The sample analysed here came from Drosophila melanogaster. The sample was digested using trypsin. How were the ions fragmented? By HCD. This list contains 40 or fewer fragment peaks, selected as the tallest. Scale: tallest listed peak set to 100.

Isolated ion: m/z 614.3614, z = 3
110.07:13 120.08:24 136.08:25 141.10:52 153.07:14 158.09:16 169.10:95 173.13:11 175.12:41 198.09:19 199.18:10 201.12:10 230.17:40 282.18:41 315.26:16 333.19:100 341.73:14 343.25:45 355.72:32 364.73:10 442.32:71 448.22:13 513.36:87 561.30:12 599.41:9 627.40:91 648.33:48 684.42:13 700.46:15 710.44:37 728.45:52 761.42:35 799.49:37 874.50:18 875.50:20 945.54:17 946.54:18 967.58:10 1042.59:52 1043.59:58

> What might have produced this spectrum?
(tmt)-LVANTAPALLSLDGTR
Reliability: 0.99
Alternative assignments: nothing close

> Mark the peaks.
y3 at 333.19, internal AP at 169.10, b4 at 627.40, b3 at 513.36, b2 at 442.32, y10 iso1 at 1043.59, b5 at 728.45, internal AP-CO at 141.10, y10 at 1042.59, y6 at 648.33, b1 at 343.25, y1 at 175.12, internal PAL at 282.18, tag ion at 230.17, b6 at 799.49, b5-H2O at 710.44, y7 at 761.42, y8 iso1 at 875.50, y8 at 874.50, y9 iso1 at 946.54, y9 at 945.54, y1-NH3 at 158.09, a1 at 315.26, a5 at 700.46, y4 at 448.22, y5 at 561.30, internal LS-CO at 173.13, b8 at 967.58, internal LS at 201.12, a4 at 599.41

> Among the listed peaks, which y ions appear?
y1, y3, y4, y5, y6, y7, y8, y9 and y10.

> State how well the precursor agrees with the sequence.
A theoretical m/z of 614.3613 puts the error at +0.1 ppm.

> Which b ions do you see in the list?
b1, b2, b3, b4, b5, b6 and b8.

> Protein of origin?
Poly(A) RNA polymerase, mitochondrial (MTPAP, O46102), residues 141 to 156.